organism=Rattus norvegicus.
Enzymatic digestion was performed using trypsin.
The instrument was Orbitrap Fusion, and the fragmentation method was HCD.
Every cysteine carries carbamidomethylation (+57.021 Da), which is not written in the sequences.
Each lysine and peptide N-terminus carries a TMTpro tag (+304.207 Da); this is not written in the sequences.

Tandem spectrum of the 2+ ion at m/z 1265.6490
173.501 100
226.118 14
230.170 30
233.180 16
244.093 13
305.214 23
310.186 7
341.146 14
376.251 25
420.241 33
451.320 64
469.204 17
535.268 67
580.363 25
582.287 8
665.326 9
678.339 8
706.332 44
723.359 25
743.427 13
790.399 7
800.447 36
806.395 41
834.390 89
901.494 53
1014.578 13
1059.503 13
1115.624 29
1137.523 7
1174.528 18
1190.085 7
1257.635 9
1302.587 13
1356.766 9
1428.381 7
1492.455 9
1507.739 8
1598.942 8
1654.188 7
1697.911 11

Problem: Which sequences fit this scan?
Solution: DDGNQPQDQITITGYEK
Match confidence: near certain, 99%

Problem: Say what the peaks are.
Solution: 226.118: int. QP | 244.093: int. QD | 305.214: whole tag | 341.146: int. PQD | 420.241: b1 | 451.320: y1 | 469.204: int. QPQD | 535.268: b2 | 580.363: y2 | 582.287: int. PQDQI | 678.339: a4 | 706.332: b4 | 743.427: y3 | 800.447: y4 | 806.395: a5 | 834.390: b5 | 901.494: y5 | 1014.578: y6 | 1059.503: b7 | 1115.624: y7 | 1174.528: b8 | 1302.587: b9 | 1356.766: y9

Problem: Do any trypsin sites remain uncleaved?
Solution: No, none.

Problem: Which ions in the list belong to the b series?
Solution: b1, b2, b4, b5, b7, b8 and b9.

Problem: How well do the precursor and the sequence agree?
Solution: The calculated value is m/z 1265.6495, and the resulting error is -0.4 ppm.

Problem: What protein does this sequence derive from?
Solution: Vigilin (Hdlbp, Q9Z1A6), residues 1092 to 1108.